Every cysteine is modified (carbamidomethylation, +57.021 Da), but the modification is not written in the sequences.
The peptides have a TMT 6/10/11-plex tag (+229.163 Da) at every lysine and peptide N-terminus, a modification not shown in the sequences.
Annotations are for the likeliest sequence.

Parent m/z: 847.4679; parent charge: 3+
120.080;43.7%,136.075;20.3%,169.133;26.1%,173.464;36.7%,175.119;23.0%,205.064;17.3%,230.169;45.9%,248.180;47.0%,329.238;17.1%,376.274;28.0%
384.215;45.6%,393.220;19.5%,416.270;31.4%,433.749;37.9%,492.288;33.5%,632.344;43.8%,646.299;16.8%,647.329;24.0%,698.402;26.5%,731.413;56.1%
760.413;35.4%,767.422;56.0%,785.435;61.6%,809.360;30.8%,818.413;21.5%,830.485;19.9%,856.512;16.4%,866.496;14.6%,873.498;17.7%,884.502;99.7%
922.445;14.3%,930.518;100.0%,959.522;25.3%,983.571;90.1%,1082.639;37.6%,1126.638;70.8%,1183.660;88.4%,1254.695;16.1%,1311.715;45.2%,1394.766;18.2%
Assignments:
y1 175.119
y6 647.329
y7 760.413
y8 873.498
y9 930.518
y11 1126.638
y12 1183.660
y13 1254.695
y14 1311.715
b1 329.238
b2 416.270
b5 698.402
b6 785.435
b7 884.502
b8 983.571
b9 1082.639
b6-H2O 767.422
b7-H2O 866.496
a7 856.512
int(M[+15.9949]G) 205.064
tag ion 230.169
Shortlist:
1. VSPGQSVVVM[+15.9949]GAGPVGLLCAAVAR: almost certain
Mods: oxidation on M10; Elemental formula: C107[13C]4H191N30[15N]O32S2; Mass error: +0.1 ppm; Share of listed intensity explained: 62%; Cleavages seen: 16 of 23; Taxon: Chaetomium thermophilum; Precursor neutral mass: 2539.382 Da

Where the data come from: Species: Thermochaetoides thermophila. Enzyme used for proteolysis: trypsin. Mass spectrometer Q Exactive Plus, fragmentation HCD.